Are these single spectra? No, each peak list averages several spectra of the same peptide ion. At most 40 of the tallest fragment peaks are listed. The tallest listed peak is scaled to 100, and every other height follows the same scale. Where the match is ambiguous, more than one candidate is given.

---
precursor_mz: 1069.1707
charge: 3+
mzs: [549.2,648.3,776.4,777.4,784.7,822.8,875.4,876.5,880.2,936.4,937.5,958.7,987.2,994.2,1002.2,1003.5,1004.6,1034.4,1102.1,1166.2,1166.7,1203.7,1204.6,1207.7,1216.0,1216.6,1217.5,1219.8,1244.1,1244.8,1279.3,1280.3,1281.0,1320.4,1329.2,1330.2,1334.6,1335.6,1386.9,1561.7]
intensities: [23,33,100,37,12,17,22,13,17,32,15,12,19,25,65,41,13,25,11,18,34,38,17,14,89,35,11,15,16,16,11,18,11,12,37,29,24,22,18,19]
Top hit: NPHPNWIVGGMPC(cam)AINIDESGAVGAVNMER [strong]
Elemental formula: C136H213N41O43S3
Matched intensity: 70%
Taxon: Escherichia coli
Order not shown by the fragments: N1-M11, P12-I15, E19-S20, G21-A22, N27-R30
Peak annotations: y7+ (776.4) | b23++ (1216.0) | y19++ (1002.2) | y10+ (1003.5) | b11+ (1203.7) | y7+ isotope (777.4) | b26++ (1329.2) | y5+ (648.3) | b17++ (936.4) | b18++ (994.2) | y13+ (1334.6) | y4+ (549.2) | y13+ isotope (1335.6) | y8+ (875.4) | y15+ (1561.7) | b22++ (1166.2) | b16++ (880.2) | b11+ isotope (1204.6) | b15++ (822.8) | b24++ (1244.1) | y8+ isotope (876.5) | y10+ isotope (1004.6) | b20++ (1102.1)

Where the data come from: Taxonomy: Escherichia coli. Fragmentation was carried out by CID. Low-resolution MS/MS; allow 0.5 m/z on fragment masses.